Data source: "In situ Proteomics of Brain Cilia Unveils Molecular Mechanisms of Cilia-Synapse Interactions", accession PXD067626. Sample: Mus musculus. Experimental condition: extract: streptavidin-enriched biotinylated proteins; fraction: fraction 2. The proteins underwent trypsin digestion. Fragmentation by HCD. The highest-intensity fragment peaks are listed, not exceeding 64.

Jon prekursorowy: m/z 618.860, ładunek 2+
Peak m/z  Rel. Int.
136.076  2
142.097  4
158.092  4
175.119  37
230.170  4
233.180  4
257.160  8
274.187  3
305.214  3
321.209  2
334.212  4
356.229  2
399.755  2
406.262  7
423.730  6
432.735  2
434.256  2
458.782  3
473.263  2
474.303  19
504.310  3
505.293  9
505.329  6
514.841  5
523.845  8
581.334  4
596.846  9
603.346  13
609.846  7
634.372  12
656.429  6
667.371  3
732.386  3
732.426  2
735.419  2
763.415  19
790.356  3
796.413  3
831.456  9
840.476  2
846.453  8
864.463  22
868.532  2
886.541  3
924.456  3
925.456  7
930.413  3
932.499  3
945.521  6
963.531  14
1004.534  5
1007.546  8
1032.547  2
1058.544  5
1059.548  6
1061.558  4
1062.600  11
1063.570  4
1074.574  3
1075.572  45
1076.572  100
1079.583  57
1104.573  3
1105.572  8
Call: [TMTpro]-TEVELSVR, 0.80 or [TMTpro]-TVEELSVR, 0.10
Measured neutral mass: 1235.705 Da
Fragment ions under the best match:
y1	175.119
y4	474.303
b4	763.415
b6	963.531
y5	603.346
b3	634.372
b7	1062.600
y7	831.456
y2-NH3	257.160
b1	406.262
b6-H2O	945.521
y1-NH3	158.092
whole tag	305.214
y2	274.187
a4	735.419